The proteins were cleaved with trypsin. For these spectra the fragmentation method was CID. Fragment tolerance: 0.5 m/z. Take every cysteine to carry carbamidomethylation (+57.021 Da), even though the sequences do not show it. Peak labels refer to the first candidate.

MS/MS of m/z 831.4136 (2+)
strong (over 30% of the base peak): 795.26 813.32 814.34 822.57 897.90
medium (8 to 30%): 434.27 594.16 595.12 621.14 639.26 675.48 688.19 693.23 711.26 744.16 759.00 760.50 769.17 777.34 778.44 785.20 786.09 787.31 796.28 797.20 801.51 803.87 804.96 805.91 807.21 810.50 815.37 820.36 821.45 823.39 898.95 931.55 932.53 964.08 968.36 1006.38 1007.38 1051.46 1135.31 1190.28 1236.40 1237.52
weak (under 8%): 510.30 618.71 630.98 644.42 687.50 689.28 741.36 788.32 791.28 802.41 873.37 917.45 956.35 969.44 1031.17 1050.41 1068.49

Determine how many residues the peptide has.
Peptide length = 15 residues.

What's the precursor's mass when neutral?
It comes to 1660.813 Da, via (m/z − 1.00728) × 2.

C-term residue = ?
Lysine [K].

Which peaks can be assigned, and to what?
434.27 y4
594.16 y5 +C
693.23 y6 +V
821.45 y7 +Q
1006.38 y9 +GQ
1135.31 y10 +E
1236.40 y11 +T
618.71 y11++
675.48 y12++ +L
1068.49 b10
510.30 b5-NH3
639.26 b6-NH3
1050.41 b10-H2O
1051.46 b10-NH3
822.57 prec-H2O++
595.12 y5 isotope
1007.38 y9 isotope

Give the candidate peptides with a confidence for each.
QLALTEGQQVCGETK (very strong, 99%)

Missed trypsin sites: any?
There are none.

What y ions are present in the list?
y4, y5, y6, y7, y9, y10, y11 and y12.

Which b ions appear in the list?
b10.